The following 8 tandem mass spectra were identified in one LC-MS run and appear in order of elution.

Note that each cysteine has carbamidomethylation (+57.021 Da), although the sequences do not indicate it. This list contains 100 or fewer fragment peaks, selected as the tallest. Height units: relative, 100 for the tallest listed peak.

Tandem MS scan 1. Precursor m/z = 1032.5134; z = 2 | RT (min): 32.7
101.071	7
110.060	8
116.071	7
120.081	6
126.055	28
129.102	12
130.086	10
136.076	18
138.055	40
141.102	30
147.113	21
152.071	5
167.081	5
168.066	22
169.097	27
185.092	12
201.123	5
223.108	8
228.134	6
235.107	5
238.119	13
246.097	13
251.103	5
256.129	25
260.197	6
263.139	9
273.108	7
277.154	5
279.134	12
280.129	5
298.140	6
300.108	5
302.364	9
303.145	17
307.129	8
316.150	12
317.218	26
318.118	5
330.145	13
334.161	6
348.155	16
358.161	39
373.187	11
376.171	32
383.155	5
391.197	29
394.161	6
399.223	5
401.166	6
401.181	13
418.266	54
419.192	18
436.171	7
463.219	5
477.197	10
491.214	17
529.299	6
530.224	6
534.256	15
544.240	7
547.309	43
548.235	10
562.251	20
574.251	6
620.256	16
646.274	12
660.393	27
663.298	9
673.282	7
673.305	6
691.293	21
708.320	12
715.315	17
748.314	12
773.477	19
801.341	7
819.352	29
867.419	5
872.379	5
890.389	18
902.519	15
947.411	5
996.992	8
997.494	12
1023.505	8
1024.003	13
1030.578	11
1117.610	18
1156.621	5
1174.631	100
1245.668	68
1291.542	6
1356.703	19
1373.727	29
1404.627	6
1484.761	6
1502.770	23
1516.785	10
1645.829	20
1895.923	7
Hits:
  APSYE(me)EQAGSQELLETGIK, probability 85%
Assigned peaks: 101.071 -> imm(Q), 129.102 -> y1-18, 130.086 -> y1-17, 136.076 -> imm(Y), 141.102 -> a2, 147.113 -> y1, 167.081 -> internal PS-18, 169.097 -> b2, 185.092 -> internal PS, 223.108 -> internal SY-28, 228.134 -> a3, 238.119 -> b3-18, 251.103 -> internal SY, 256.129 -> b3, 260.197 -> y2, 273.108 -> internal E(me)E, 279.134 -> internal YE(me)-28, 307.129 -> internal YE(me), 317.218 -> y3, 330.145 -> internal PSY-18, 348.155 -> internal PSY, 383.155 -> internal E(me)EQ-18, 391.197 -> a4, 394.161 -> internal SYE(me), 401.166 -> internal E(me)EQ, 401.181 -> b4-18, 418.266 -> y4, 419.192 -> b4, 436.171 -> internal YE(me)E, 491.214 -> internal PSYE(me), 529.299 -> y5-18, 534.256 -> a5, 544.240 -> b5-18, 547.309 -> y5, 562.251 -> b5, 620.256 -> internal PSYE(me)E, 660.393 -> y6, 663.298 -> a6, 673.282 -> b6-18, 691.293 -> b6, 748.314 -> internal PSYE(me)EQ, 773.477 -> y7, 801.341 -> b7-18, 819.352 -> b7, 872.379 -> b8-18, 890.389 -> b8, 902.519 -> y8, 947.411 -> b9, 996.992 -> y18^2, 997.494 -> y18^2 isotope, 1023.505 -> precursor-18^2, 1024.003 -> precursor-17^2, 1030.578 -> y9, 1117.610 -> y10, 1156.621 -> y11-18, 1174.631 -> y11, 1245.668 -> y12, 1291.542 -> b12, 1356.703 -> y13-17, 1373.727 -> y13, 1404.627 -> b13, 1484.761 -> y14-18, 1502.770 -> y14, 1645.829 -> y15, 1895.923 -> y17

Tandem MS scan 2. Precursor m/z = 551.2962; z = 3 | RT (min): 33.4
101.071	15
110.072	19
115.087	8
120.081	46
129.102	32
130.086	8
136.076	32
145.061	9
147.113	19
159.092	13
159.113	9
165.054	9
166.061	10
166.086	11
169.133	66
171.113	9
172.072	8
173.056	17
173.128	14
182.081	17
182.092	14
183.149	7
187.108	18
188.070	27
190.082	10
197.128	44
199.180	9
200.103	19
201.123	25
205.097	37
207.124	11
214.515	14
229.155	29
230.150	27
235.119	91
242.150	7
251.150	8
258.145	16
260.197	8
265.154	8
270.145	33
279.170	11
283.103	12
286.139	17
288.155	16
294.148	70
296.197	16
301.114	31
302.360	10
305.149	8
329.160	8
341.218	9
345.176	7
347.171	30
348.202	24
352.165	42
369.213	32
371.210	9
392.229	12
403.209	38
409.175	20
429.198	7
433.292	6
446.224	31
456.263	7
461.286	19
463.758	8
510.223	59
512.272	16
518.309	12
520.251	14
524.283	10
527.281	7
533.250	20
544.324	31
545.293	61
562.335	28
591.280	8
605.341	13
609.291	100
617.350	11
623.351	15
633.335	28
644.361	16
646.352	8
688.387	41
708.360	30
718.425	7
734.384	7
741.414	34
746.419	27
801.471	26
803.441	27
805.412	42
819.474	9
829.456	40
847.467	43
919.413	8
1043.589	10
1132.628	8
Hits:
  DGIPHLLTPVVTDM(ox)K, probability 99%
Assigned peaks: 110.072 -> imm(H), 129.102 -> y1-18, 130.086 -> y1-17, 145.061 -> a2, 147.113 -> y1, 173.056 -> b2, 230.150 -> y2-64, 258.145 -> a3, 286.139 -> b3, 294.148 -> y2, 296.197 -> internal PVV, 305.149 -> y5^2, 345.176 -> y3-64, 348.202 -> internal IPH, 371.210 -> y7-64^2, 403.209 -> y7^2, 409.175 -> y3, 446.224 -> y4-64, 461.286 -> internal IPHL, 463.758 -> b9-18^2, 510.223 -> y4, 512.272 -> internal PVVTD, 520.251 -> b5, 545.293 -> precursor-18^3, 562.335 -> internal PHLLT, 591.280 -> y5-18, 605.341 -> a6, 609.291 -> y5, 633.335 -> b6, 644.361 -> y6-64, 708.360 -> y6, 718.425 -> a7, 741.414 -> y7-64, 746.419 -> b7, 805.412 -> y7, 819.474 -> a8, 829.456 -> b8-18, 847.467 -> b8, 1043.589 -> b10, 1132.628 -> y10

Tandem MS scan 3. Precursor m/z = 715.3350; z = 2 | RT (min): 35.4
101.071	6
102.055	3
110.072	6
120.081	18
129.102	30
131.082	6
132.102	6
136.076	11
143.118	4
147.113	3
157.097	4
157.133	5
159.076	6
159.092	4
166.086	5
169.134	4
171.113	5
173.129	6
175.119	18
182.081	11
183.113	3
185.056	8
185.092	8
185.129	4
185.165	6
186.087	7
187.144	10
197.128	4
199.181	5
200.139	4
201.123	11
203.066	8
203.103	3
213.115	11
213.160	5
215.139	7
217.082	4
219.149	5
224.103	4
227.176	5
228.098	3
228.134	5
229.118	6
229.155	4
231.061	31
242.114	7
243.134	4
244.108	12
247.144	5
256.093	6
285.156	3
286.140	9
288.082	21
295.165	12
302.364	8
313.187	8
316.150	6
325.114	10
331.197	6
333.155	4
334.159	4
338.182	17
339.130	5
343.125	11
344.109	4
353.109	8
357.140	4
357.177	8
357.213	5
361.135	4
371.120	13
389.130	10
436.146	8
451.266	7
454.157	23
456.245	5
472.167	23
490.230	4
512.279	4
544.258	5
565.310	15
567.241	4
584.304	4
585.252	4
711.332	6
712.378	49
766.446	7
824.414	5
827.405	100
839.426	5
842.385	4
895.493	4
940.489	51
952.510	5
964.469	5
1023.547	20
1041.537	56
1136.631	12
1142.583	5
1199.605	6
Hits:
  DDGTTIDFNIYR, probability 99%
Assigned peaks: 120.081 -> imm(F), 131.082 -> internal GT-28, 136.076 -> imm(Y), 159.076 -> internal GT, 175.119 -> y1, 185.092 -> internal TT-18, 187.144 -> internal TI-28, 197.128 -> internal TI-18, 200.139 -> internal NI-28, 201.123 -> internal ID-28, 203.066 -> a2, 203.103 -> internal TT, 215.139 -> internal TI, 228.134 -> internal NI, 229.118 -> internal ID, 231.061 -> b2, 288.082 -> b3, 338.182 -> y2, 361.135 -> a4, 371.120 -> b4-18, 389.130 -> b4, 451.266 -> y3, 472.167 -> b5-18, 490.230 -> internal IDFN, 565.310 -> y4, 585.252 -> b6-18, 712.378 -> y5, 827.405 -> y6, 940.489 -> y7, 1041.537 -> y8, 1142.583 -> y9, 1199.605 -> y10

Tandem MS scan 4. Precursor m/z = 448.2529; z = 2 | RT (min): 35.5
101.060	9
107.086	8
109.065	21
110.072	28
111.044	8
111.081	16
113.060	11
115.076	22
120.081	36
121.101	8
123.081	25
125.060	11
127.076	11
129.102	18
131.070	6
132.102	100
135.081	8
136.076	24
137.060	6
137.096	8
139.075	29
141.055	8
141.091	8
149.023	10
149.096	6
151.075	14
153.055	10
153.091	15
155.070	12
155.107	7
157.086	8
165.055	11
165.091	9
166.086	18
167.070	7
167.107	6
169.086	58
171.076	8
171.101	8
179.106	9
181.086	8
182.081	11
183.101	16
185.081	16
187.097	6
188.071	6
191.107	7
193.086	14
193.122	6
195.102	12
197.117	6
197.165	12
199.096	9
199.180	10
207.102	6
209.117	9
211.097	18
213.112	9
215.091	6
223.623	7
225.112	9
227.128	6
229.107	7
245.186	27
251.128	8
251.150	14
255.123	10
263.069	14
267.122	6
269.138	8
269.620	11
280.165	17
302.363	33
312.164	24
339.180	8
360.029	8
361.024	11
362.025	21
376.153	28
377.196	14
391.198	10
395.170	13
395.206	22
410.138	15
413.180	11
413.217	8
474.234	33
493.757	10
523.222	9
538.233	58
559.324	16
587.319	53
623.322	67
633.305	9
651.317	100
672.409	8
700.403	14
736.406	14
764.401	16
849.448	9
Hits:
  KFDM(ox)ILL, probability 90%
Assigned peaks: 120.081 -> imm(F), 132.102 -> y1, 245.186 -> y2, 269.620 -> b4^2, 376.153 -> internal DM(ox)I, 391.198 -> b3, 410.138 -> internal FDM(ox), 474.234 -> b4-64, 523.222 -> internal FDM(ox)I, 538.233 -> b4, 587.319 -> b5-64, 623.322 -> a5, 633.305 -> b5-18, 651.317 -> b5, 700.403 -> b6-64, 736.406 -> a6, 764.401 -> b6

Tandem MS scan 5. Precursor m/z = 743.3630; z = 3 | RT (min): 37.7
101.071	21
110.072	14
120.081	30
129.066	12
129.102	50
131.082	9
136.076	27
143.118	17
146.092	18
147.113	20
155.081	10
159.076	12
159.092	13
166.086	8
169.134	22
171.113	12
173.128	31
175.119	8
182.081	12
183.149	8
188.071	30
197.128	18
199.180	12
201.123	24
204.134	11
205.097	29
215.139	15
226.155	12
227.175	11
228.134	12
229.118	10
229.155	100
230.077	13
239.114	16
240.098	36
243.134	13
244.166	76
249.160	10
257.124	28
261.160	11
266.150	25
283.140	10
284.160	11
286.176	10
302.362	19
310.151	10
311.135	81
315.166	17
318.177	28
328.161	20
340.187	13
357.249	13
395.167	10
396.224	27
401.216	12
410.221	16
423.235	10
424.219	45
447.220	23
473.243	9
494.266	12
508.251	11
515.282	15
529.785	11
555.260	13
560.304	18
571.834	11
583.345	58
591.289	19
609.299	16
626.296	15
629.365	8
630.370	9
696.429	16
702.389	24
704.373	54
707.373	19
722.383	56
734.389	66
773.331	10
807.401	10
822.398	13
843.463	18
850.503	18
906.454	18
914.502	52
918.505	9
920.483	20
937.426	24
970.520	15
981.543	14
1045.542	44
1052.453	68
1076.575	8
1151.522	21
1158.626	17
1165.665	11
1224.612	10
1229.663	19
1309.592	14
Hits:
  EQHITIPVSAVDDDFLENGK with an M+1 precursor, probability 90%
Assigned peaks: 101.071 -> imm(Q), 110.072 -> imm(H), 120.081 -> imm(F), 129.102 -> y1-18, 147.113 -> y1, 204.134 -> y2, 240.098 -> b2-18, 266.150 -> internal PVS-18, 284.160 -> internal PVS, 318.177 -> y3, 395.167 -> b3, 401.216 -> b7-18^2, 410.221 -> b7^2, 447.220 -> y4, 494.266 -> b9-18^2, 508.251 -> b4, 529.785 -> b10-18^2, 560.304 -> y5, 591.289 -> b5-18, 609.299 -> b5, 704.373 -> b6-18, 707.373 -> y6, 722.383 -> b6, 822.398 -> y7, 918.505 -> b8, 937.426 -> y8, 1052.453 -> y9, 1076.575 -> b10, 1151.522 -> y10, 1158.626 -> b11-17, 1309.592 -> y12

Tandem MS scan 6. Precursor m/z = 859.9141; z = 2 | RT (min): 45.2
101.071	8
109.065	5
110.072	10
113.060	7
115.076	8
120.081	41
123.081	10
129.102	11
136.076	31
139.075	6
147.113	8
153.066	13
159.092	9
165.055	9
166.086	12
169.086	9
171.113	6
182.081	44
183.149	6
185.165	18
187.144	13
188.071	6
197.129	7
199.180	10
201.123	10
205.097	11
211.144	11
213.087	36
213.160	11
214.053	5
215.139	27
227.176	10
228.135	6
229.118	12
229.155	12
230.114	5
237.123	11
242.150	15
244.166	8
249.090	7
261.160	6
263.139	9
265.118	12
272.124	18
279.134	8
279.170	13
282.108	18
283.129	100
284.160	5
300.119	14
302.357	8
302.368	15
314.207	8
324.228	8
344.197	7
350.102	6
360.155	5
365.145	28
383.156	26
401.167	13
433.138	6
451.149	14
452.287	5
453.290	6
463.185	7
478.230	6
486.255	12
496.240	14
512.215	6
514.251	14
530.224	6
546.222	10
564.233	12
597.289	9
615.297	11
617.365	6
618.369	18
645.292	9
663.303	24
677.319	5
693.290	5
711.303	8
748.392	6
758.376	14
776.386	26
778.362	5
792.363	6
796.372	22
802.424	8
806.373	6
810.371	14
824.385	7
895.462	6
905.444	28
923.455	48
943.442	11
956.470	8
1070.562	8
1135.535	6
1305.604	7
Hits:
  VLTM(ox)SDIFPDSTITY, probability 99%
Assigned peaks: 120.081 -> imm(F), 136.076 -> imm(Y), 182.081 -> y1, 185.165 -> a2, 213.160 -> b2, 265.118 -> y2-18, 282.108 -> internal PDS-18, 283.129 -> y2, 300.119 -> internal PDS, 314.207 -> b3, 350.102 -> internal M(ox)SD, 360.155 -> internal FPD, 401.167 -> internal PDST, 451.149 -> internal TM(ox)SD, 463.185 -> internal M(ox)SDI, 514.251 -> internal PDSTI, 615.297 -> internal PDSTIT, 645.292 -> b6-18, 663.303 -> b6, 748.392 -> a7, 758.376 -> b7-18, 776.386 -> b7, 778.362 -> y7-18, 796.372 -> y7, 895.462 -> a8, 905.444 -> b8-18, 923.455 -> b8, 943.442 -> y8, 1135.535 -> b10, 1305.604 -> b12-18

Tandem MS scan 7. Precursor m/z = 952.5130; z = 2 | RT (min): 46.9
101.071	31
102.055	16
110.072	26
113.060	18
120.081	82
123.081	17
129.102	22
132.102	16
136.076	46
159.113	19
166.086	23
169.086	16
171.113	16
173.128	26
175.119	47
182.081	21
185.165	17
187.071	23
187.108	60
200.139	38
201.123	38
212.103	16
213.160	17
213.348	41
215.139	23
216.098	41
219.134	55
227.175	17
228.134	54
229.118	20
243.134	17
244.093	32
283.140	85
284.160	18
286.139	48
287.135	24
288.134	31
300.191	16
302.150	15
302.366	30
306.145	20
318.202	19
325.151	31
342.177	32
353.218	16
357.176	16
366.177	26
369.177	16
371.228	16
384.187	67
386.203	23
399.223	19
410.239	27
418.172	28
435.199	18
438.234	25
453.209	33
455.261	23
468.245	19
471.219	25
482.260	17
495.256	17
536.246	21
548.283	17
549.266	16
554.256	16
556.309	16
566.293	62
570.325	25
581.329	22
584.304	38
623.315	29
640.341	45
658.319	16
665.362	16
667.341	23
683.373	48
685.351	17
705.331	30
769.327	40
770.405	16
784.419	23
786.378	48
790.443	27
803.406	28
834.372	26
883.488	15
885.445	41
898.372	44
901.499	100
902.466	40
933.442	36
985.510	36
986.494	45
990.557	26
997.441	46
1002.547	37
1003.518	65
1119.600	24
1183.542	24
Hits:
  QVNLGQYVTPGQTSIVSL, probability 99%
Assigned peaks: 101.071 -> a1, 132.102 -> y1, 136.076 -> imm(Y), 200.139 -> a2, 201.123 -> y2-18, 219.134 -> y2, 228.134 -> b2, 283.140 -> internal PGQ, 287.135 -> internal GQT, 300.191 -> y3-18, 318.202 -> y3, 325.151 -> b3-17, 342.177 -> b3, 384.187 -> internal TPGQ, 438.234 -> b4-17, 455.261 -> b4, 471.219 -> internal PGQTS, 495.256 -> b5-17, 584.304 -> internal PGQTSI, 623.315 -> b6-17, 640.341 -> b6, 786.378 -> b7-17, 803.406 -> b7, 883.488 -> y9-18, 885.445 -> b8-17, 901.499 -> y9, 902.466 -> b8, 985.510 -> b9-18, 986.494 -> b9-17, 1002.547 -> y10, 1003.518 -> b9

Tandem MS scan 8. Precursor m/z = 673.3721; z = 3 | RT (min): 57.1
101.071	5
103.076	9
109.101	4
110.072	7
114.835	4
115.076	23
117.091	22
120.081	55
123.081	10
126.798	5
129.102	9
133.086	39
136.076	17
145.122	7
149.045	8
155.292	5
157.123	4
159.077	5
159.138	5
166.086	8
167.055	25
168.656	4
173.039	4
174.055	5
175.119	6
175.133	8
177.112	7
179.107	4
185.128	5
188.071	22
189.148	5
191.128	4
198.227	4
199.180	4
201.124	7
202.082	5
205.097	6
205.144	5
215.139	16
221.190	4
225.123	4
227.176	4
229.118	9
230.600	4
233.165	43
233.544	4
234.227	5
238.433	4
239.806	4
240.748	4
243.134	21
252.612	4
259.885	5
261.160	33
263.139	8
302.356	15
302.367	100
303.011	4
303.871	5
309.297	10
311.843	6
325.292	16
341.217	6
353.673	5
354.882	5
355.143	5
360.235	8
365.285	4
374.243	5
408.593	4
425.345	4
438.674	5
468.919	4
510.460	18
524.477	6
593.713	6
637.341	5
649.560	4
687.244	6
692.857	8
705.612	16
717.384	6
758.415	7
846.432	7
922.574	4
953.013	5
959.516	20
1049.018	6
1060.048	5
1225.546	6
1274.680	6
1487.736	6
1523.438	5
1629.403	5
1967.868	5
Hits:
  LFLEIQGSGIIELEDGKR with an M+1 precursor, probability 90%
Assigned peaks: 101.071 -> imm(Q), 120.081 -> imm(F), 175.119 -> y1, 202.082 -> internal GSG, 233.165 -> a2, 261.160 -> b2, 360.235 -> y3, 374.243 -> b3, 637.341 -> y12^2, 692.857 -> y13-17^2, 717.384 -> y6, 846.432 -> y7, 959.516 -> y8

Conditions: Sample source (organism): Legionella pneumophila. Peptides were generated by digestion with trypsin. Data were collected with HCD fragmentation on Q Exactive.